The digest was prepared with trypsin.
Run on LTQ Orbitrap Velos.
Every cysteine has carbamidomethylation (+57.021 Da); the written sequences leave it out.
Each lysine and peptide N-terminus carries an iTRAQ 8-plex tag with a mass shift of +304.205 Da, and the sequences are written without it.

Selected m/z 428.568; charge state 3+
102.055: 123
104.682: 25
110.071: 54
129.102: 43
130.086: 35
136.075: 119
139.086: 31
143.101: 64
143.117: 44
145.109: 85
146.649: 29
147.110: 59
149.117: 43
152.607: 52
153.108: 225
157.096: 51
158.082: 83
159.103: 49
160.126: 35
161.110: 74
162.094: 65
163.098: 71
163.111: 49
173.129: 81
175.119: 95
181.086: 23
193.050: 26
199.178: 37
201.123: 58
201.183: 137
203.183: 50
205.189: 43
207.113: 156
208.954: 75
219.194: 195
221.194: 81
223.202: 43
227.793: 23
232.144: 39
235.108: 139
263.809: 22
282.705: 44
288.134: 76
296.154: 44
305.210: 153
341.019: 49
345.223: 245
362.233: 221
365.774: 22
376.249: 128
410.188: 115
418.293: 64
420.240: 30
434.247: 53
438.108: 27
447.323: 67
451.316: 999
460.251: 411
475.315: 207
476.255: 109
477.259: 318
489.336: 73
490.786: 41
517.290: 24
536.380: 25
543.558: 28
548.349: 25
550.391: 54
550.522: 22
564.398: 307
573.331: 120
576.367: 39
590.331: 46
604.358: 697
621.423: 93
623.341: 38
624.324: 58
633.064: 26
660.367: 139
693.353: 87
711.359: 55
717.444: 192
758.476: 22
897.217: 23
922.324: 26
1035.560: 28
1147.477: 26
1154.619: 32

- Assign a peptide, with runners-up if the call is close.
  GDFSIDLGR (confidence 99%)

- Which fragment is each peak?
  175.119 -> y1, 232.144 -> y2, 305.210 -> cleaved tag, 345.223 -> y3, 362.233 -> b1, 460.251 -> y4, 477.259 -> b2, 573.331 -> y5, 624.324 -> b3, 660.367 -> y6, 693.353 -> b4-H2O, 711.359 -> b4

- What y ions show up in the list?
  y1, y2, y3, y4, y5 and y6.

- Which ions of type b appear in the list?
  b1, b2, b3 and b4.

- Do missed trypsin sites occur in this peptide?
  None were missed.

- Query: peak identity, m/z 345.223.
  m/z 345.223 corresponds to y3, i.e. the last 3 residues (LGR), charge 1+.